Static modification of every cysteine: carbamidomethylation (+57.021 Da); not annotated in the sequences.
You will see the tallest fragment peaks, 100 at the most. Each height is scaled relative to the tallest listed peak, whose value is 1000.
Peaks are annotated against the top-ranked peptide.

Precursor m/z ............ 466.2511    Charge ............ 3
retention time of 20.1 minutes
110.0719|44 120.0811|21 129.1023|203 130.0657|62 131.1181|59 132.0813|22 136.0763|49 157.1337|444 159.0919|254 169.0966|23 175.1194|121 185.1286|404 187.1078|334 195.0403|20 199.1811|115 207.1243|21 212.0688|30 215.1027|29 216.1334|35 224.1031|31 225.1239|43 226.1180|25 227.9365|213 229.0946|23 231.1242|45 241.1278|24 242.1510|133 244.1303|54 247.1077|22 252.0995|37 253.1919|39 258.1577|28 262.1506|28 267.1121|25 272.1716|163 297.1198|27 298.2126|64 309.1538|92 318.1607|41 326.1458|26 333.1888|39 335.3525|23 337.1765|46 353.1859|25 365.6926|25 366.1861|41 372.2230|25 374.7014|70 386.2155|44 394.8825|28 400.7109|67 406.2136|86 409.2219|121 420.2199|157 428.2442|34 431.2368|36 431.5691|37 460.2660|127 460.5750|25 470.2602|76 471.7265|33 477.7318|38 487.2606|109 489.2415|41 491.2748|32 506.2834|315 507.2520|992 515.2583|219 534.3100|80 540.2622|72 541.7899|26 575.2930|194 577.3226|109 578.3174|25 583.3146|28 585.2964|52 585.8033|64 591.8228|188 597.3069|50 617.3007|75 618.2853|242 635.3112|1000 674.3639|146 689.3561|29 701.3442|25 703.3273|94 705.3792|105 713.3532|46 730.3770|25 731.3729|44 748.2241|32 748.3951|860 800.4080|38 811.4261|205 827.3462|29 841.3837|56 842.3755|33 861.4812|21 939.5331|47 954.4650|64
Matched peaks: 175.1194 -> y1, 460.2660 -> y3, 575.2930 -> y4, 674.3639 -> y5, 811.4261 -> y6, 406.2136 -> y6++, 470.2602 -> y7++, 534.3100 -> y8++, 591.8228 -> y9++, 394.8825 -> y9+++, 215.1027 -> b2, 583.3146 -> y9-NH3++, 353.1859 -> b6-H2O++, 187.1078 -> a2, 460.5750 -> precursor-NH3+++, 372.2230 -> int. DKK, 110.0719 -> imm H, 159.0919 -> imm W
Candidate sequences:
1. DVDKKHVDWVR (99%)
Molecular formula: C62H97N19O18 | Calculated monoisotopic mass: 1395.7259 Da | Intensity explained: 19% | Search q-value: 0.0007 | From protein: Adenylyl cyclase-associated protein 1 (Cap1, P40124) | Location: 173-183 | Species: Mus musculus | Observed mass: 1395.731 Da | Order not shown by the fragments: D1-V2, W9-V10
Probable second peptide in the scan: ALLQSSASR/2 at m/z 466.76, with 185.1286 -> b2, 262.1506 -> y2, 298.2126 -> b3, 333.1888 -> y3, 420.2199 -> y4, 507.2520 -> y5, 635.3112 -> y6, 748.3951 -> y7, 861.4812 -> y8

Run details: The study covers Mus musculus and Heterocephalus glaber. Recorded for this sample: extract: in-gel tryptic digest. Enzyme used for proteolysis: trypsin. Instrument and fragmentation method: Orbitrap Exploris 480, HCD.